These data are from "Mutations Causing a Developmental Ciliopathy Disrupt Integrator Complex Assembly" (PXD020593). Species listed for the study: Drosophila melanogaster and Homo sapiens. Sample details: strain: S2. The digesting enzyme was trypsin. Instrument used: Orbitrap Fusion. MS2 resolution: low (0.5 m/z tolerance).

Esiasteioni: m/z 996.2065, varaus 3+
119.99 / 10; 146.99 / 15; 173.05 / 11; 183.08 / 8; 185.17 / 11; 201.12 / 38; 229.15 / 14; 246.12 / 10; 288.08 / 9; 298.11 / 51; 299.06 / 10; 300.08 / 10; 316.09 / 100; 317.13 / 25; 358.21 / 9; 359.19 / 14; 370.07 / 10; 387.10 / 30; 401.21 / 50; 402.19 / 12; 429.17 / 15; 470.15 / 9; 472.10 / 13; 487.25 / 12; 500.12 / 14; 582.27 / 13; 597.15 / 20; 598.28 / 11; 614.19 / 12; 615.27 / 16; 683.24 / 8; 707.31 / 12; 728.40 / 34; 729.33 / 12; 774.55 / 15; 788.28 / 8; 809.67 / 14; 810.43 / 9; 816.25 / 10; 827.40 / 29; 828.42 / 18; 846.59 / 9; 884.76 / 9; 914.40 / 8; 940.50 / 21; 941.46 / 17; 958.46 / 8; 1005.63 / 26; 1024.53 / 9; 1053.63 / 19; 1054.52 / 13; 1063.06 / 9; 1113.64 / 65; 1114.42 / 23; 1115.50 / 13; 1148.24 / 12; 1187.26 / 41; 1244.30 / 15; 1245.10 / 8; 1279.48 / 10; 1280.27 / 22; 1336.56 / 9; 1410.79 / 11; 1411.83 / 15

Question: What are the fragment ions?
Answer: [(146.99, "y1 +K"), (246.12, "y2 +V"), (359.19, "y3 +L"), (487.25, "y4 +Q"), (615.27, "y5 +Q"), (728.40, "y6 +L"), (827.40, "y7 +V"), (940.50, "y8 +L"), (1053.63, "y9 +L"), (1410.79, "y12 +PLF"), (1005.63, "y17++"), (1063.06, "y18++ +D"), (1113.64, "y19++ +T"), (1187.26, "y20++ +F"), (1244.30, "y21++ +N"), (1279.48, "y22++ +A"), (201.12, "b2 +LS"), (316.09, "b3 +D"), (429.17, "b4 +I"), (500.12, "b5 +A"), (614.19, "b6 +N"), (707.31, "b13++"), (183.08, "b2-H2O"), (298.11, "b3-H2O"), (1411.83, "b25-H2O++"), (173.05, "a2"), (288.08, "a3"), (401.21, "a4"), (958.46, "b17-H2O++ or y25+++"), (119.99, "immonium F"), (729.33, "y6 isotope"), (828.42, "y7 isotope"), (1054.52, "y9 isotope")]

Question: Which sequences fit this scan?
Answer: {"LSDIANFTDNGQHYPLFLLVLQQLVK": 0.99}

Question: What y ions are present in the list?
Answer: y1, y2, y3, y4, y5, y6, y7, y8, y9, y12, y17, y18, y19, y20, y21 and y22.

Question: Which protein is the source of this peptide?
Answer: Eukaryotic translation initiation factor 4 gamma 2 (dNAT1, Q5KTT4, Drosophila melanogaster), residues 1282 to 1307; the same sequence is also encoded elsewhere (other genes: 2).

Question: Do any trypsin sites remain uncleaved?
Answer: None.

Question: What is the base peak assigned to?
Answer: The annotation at m/z 316.09 is b3, which stands for the first 3 residues (LSD), charge 1+.